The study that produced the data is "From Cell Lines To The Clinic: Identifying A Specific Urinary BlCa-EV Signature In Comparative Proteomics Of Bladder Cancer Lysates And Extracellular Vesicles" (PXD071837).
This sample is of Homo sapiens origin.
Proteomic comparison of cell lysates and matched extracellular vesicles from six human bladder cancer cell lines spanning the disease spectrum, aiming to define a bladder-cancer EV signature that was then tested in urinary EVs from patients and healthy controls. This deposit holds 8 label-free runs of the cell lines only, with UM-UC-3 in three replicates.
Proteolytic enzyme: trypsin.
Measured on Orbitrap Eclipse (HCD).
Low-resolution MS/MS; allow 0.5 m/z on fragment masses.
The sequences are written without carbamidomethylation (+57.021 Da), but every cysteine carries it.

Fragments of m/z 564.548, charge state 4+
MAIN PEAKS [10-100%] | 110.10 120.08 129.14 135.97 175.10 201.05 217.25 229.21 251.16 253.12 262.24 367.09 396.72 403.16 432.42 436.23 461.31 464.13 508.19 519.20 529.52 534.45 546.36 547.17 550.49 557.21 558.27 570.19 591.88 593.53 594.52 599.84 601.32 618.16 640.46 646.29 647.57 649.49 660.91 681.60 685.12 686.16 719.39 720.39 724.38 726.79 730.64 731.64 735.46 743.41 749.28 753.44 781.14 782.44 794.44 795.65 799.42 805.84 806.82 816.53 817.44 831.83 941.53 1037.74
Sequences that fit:
1) IHQNTPLHWAVAAGNVNAVDK: 99%
Mods: none; Molecular formula: C100H155N31O29; Bonds covered: 13 of 20; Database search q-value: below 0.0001; From protein: Palmitoyltransferase ZDHHC13 (ZDHHC13, Q8IUH4); Position in protein: 215-235; Protein's organism: Homo sapiens; Precursor neutral mass: 2254.163 Da; Order not fixed by the main ion series: I1-H2, Q3-T5, P6-L7, W9-A10, A18-V19, D20-K21
Fragment annotation:
- imm(H), 110.10
- y1-H2O, 129.14
- b2, 251.16
- y2, 262.24
- y4, 432.42
- y11++, 529.52
- y5, 546.36
- y5 iso1, 547.17
- b10++, 599.84
- b11-H2O++, 640.46
- b11++, 649.49
- b12++, 685.12
- y14++, 726.79
- b14++, 749.28
- y8-NH3, 799.42
- b15++, 805.84
- y8, 816.53
- y16++, 831.83
- b8, 941.53